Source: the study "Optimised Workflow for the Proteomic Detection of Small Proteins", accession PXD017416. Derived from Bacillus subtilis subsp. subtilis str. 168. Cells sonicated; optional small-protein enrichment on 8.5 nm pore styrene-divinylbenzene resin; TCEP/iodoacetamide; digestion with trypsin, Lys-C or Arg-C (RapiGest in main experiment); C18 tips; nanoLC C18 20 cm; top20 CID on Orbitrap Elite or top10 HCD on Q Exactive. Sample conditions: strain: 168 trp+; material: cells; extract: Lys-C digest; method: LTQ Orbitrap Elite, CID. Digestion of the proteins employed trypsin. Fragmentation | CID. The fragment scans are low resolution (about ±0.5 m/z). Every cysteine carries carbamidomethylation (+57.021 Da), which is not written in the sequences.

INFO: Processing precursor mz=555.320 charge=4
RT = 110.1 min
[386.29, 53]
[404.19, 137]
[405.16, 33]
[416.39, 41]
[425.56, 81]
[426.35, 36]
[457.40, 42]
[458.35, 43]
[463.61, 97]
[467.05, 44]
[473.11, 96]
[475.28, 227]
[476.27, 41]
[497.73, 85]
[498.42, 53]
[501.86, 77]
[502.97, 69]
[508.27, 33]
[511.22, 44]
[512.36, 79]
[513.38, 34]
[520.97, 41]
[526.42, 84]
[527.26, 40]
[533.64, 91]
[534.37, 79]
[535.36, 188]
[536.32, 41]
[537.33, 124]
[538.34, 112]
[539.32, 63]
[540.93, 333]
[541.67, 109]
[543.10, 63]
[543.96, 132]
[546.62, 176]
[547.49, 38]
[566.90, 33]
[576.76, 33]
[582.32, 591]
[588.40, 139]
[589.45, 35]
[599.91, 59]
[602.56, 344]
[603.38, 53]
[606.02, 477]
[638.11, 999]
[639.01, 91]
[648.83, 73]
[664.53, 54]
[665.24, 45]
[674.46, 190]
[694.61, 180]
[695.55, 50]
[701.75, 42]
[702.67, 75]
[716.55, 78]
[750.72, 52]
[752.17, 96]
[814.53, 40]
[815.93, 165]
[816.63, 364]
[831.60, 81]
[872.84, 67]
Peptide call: REIIHAVLTGLALDQLAEQK
Match confidence: very high, 99%
Modifications: none; Chemical formula: C98H168N28O30; Calculated monoisotopic mass: 2217.2481 Da; Matched intensity: 49%; Cleavages seen: 8 of 19; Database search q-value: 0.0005
Assigned peaks:
ion	m/z
y3	404.19
y4	475.28
y5	588.40
y6	716.55
y7	831.60
b4	512.36
b11(2+)	602.56
b12(2+)	638.11
b13(2+)	694.61
b14(2+)	752.17
b15(2+)	815.93
b16(3+)	582.32
b17(3+)	606.02
y3 M+1	405.16
y4 M+1	476.27
b4 M+1	513.38
y5 M+1	589.45